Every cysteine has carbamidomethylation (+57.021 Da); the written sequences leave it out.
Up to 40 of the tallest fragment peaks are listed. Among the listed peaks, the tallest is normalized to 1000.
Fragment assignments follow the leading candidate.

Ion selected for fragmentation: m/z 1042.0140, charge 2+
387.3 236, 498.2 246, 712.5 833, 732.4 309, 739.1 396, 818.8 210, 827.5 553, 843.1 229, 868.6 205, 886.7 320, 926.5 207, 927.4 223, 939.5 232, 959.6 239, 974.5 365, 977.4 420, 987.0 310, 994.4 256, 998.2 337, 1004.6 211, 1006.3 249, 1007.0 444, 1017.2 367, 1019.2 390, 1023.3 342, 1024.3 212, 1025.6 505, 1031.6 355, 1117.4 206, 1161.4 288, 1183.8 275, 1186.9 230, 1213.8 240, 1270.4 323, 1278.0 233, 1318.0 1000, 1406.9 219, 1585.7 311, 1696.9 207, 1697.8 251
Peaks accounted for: 387.3 = y3 +PDR | 712.5 = y6 +PVE | 827.5 = y7 +D | 926.5 = y8 +V | 1025.6 = y9 +V | 1696.9 = b17 | 498.2 = y4-H2O | 1697.8 = b17 isotope
Proposed peptide: LLIDDSSGDAAVVDPVEPDR
Conf.: fair

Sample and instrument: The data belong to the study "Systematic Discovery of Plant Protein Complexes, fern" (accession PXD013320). Sample source (organism): Ceratopteris richardii. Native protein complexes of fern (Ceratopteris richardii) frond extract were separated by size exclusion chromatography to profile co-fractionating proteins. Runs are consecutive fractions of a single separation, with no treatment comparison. Experimental condition: run type: fraction series; material: frond extract; extract: native extract, size exclusion chromatography. Digest: trypsin. Analysis was carried out on Orbitrap Fusion. Fragment masses are of low resolution, good to about 0.5 m/z.